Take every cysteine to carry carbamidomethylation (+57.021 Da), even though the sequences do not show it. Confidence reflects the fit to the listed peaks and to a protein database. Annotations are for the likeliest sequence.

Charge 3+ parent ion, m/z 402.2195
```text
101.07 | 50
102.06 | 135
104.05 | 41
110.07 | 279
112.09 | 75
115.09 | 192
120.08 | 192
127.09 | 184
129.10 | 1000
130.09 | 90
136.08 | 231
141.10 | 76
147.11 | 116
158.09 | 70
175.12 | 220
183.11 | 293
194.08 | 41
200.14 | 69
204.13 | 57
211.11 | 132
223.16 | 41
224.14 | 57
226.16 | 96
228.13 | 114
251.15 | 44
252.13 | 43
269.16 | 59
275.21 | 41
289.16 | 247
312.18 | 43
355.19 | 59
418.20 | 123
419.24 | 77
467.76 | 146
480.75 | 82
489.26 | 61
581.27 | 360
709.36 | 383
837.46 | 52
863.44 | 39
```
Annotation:
* 129.10 = a1
* 709.36 = y6
* 581.27 = y5
* 289.16 = y3
* 136.08 = Y immonium
* 175.12 = y1
* 467.76 = y8++
* 102.06 = E immonium
* 418.20 = y4
* 226.16 = int. PK
* 419.24 = y7++
* 112.09 = R-NH3 immonium
* 158.09 = y1-NH3
* 355.19 = y6++
* 837.46 = y7
* 312.18 = y8+++
ID: [Carbamyl]-LNPKKYEGGR
Confidence: confident
Lower-ranked matches: none found
PTMs: carbamylation on the N-terminus
Molecular formula: C52H85N17O16
Error: +0.5 ppm
Share of listed intensity explained: 58%
Order not fixed by the main ion series: L1-N2

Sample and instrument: The sample is from Homo sapiens. The digest was prepared with trypsin. Fragmentation was carried out by HCD.